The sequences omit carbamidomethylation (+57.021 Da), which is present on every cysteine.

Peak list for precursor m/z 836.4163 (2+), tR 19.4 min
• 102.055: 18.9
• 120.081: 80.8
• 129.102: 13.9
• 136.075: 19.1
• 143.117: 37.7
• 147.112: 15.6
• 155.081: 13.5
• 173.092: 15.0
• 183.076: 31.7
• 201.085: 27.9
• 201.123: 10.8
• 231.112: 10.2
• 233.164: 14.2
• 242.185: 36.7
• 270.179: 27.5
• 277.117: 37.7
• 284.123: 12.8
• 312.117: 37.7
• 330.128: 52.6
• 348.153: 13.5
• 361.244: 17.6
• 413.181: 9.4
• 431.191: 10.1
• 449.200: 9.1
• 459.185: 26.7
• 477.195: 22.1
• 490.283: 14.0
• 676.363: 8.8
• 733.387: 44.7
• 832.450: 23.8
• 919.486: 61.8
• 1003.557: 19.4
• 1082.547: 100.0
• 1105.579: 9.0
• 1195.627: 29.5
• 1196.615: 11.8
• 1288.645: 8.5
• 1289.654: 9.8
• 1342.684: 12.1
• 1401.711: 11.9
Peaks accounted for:
| m/z | ion |
|---|---|
| 102.055 | a1 |
| 120.081 | imm(F) |
| 129.102 | y1-H2O |
| 136.075 | imm(Y) |
| 147.112 | y1 |
| 173.092 | a2 |
| 183.076 | b2-H2O |
| 201.085 | b2 |
| 242.185 | y2-H2O |
| 277.117 | int EF |
| 312.117 | b3-H2O |
| 330.128 | b3 |
| 348.153 | int AEF |
| 361.244 | y3 |
| 449.200 | a4 |
| 459.185 | b4-H2O |
| 477.195 | b4 |
| 490.283 | y4 |
| 676.363 | y5 |
| 733.387 | y6 |
| 832.450 | y7 |
| 919.486 | y8 |
| 1082.547 | y9 |
| 1195.627 | y10 |
| 1342.684 | y11 |
Putative peptide: EAEFIYSVGWETIK
Confidence: near certain
PTMs: none
Formula: C79H114N16O24
Calculated monoisotopic mass: 1670.8192 Da
Mass error: -0.7 ppm
Intensity explained: 78%
Bonds covered: 11 of 13
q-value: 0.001
Protein: Calcium-regulated actin-bundling protein (abpB, P24005)
Position in protein: 60-73
Organism: Dictyostelium discoideum
Neutral mass: 1670.818 Da

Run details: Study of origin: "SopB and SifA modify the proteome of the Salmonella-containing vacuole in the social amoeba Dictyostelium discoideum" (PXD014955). Organisms in this study: Dictyostelium discoideum and Salmonella enterica subsp. enterica serovar Typhimurium str. 14028S. Conditions of this sample: fraction: gel slice 7. Enzyme: trypsin. Mass spectrometer: Q Exactive. Fragmentation method: HCD.